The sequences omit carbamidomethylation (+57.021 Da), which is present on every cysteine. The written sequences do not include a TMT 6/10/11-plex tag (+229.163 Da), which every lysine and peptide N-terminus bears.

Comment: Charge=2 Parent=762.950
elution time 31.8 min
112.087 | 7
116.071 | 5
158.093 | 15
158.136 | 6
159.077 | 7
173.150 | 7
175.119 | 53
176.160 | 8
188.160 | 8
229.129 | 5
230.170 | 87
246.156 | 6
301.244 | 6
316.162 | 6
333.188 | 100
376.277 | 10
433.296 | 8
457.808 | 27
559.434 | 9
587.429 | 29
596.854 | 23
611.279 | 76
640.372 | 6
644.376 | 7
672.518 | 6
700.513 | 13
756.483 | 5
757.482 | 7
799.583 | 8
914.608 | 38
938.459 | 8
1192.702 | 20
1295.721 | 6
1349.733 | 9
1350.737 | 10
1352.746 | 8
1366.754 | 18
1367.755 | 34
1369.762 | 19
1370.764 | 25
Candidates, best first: {"KLVDYDSAR": 0.99}
Monoisotopic mass: 1523.8713 Da | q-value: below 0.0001 | Measured neutral mass: 1523.885 Da
Ion assignments: [(175.119, "y1"), (246.156, "y2"), (333.188, "y3"), (611.279, "y5"), (938.459, "y8"), (587.429, "b1"), (700.513, "b2"), (799.583, "b3"), (914.608, "b4"), (457.808, "b4 2+"), (1192.702, "b6"), (596.854, "b6 2+"), (640.372, "b7 2+"), (158.093, "y1-NH3"), (229.129, "y2-NH3"), (316.162, "y3-NH3"), (559.434, "a1"), (672.518, "a2"), (159.077, "int SA"), (112.087, "Imm-R-NH3"), (230.170, "intact tag")]

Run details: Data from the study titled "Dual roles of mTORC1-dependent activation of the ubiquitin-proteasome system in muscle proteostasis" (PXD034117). The sample was taken from Mus musculus. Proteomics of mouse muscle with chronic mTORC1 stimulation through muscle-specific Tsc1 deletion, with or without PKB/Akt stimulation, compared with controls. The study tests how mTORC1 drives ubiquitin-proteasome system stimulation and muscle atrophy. Conditions of this sample: material: skeletal muscle. Peptides were generated by digestion with trypsin. The experiment used Q Exactive HF as its mass spectrometer.